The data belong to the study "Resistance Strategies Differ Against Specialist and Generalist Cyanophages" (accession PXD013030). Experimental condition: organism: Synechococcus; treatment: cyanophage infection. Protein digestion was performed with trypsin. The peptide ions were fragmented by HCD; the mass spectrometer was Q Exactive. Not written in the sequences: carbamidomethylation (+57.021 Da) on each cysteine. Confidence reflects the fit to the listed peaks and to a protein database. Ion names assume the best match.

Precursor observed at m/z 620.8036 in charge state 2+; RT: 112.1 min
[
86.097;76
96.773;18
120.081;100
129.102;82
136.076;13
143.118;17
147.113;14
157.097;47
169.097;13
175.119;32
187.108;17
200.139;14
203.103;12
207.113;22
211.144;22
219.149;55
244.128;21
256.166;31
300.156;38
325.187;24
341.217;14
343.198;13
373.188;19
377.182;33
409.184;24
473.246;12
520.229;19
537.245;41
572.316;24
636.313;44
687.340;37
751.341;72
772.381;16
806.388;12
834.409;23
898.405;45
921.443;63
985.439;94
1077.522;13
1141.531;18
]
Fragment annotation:
175.119 → y1 +R
409.184 → y3 +SM[+15.9949]
537.245 → y4 +Q
636.313 → y5 +V
751.341 → y6 +D
898.405 → y7 +F
985.439 → y8 +S
1141.531 → y10 +GV
157.097 → b2 +VG
256.166 → b3 +V
343.198 → b4 +S
473.246 → y4-64
572.316 → y5-64
687.340 → y6-64
834.409 → y7-64
921.443 → y8-64
325.187 → b4-18
129.102 → a2
169.097 → internal-VS-18
187.108 → internal-VS
244.128 → internal-GVS
120.081 → imm F
Interpretation: VGVSFDVQSM[+15.9949]R, near certain, 99%
Molecular formula: C52H85N15O18S; Precursor mass error: +0.7 ppm; Explained intensity: 67%; Cleavages seen: 9 of 10; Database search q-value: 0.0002; Measured neutral mass: 1239.593 Da